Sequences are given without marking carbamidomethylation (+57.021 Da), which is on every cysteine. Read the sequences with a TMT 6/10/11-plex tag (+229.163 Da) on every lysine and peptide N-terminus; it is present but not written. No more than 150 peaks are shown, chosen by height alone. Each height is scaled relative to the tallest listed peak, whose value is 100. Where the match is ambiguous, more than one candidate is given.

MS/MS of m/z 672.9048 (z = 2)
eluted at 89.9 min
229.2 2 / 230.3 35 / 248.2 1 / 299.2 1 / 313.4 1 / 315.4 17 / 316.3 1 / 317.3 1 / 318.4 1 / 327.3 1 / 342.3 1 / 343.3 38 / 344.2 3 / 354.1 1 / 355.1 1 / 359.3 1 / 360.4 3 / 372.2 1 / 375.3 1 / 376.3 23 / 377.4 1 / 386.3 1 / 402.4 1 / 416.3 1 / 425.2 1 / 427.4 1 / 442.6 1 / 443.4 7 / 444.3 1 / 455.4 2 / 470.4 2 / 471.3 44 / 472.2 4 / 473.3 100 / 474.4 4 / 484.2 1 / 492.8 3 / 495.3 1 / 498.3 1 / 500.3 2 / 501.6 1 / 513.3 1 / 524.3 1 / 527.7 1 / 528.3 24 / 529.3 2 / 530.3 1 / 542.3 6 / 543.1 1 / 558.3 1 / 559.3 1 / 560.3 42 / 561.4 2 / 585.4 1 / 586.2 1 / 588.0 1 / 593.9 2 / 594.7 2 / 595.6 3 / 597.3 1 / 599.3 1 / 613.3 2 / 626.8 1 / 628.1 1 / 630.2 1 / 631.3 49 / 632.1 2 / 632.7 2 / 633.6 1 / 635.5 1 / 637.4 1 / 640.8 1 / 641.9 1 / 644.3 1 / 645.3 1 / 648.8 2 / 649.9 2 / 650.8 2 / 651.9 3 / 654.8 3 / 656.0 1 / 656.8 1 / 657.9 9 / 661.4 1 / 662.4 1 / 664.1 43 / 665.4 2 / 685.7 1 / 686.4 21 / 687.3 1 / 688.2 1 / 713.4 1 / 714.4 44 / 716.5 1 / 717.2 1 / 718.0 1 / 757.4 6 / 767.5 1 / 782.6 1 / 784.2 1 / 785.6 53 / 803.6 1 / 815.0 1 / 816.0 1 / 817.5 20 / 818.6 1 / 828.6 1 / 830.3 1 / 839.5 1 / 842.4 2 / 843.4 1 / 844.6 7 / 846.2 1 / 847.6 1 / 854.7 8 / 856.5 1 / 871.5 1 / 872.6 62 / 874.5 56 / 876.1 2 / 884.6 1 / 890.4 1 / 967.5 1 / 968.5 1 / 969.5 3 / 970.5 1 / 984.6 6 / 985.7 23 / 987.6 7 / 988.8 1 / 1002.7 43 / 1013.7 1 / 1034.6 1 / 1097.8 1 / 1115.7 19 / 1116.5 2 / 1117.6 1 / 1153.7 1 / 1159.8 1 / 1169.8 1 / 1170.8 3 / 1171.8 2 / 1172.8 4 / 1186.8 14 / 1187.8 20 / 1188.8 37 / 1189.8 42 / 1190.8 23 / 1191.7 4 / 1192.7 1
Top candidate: LQGWASPK
Match confidence: near certain
Close rivals: n/a
Formula: C57[13C]8H103N13[15N]2O15
Calculated monoisotopic mass: 1343.7967 Da
Intensity explained: 67%
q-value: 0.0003
Precursor neutral mass: 1343.795 Da
Order not shown by the fragments: none
Peak assignments: 315.4 a1, 343.3 b1, 376.3 y1, 377.4 y1 isotope, 443.4 a2, 471.3 b2, 472.2 b2 isotope, 473.3 y2, 474.4 y2 isotope, 492.8 y7-H2O++, 500.3 a3, 528.3 b3, 529.3 b3 isotope, 542.3 y3-H2O, 560.3 y3, 561.4 y3 isotope, 631.3 y4, 664.1 precursor-H2O++, 686.4 a4, 714.4 b4, 757.4 a5, 785.6 b5, 817.5 y5, 818.6 y5 isotope, 844.6 a6, 872.6 b6, 874.5 y6, 969.5 b7, 970.5 b7 isotope, 984.6 y7-H2O, 1002.7 y7

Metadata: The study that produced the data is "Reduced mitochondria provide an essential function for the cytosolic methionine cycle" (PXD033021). The sample was sourced from Paratrimastix pyriformis. Conditions of this sample: material: cells; tmt channels: differential centrifugation subcellular fractions (LOPIT). Protease for the digest: trypsin. Instrument and fragmentation method: Orbitrap Fusion, CID. Fragment m/z values are accurate only to about 0.5.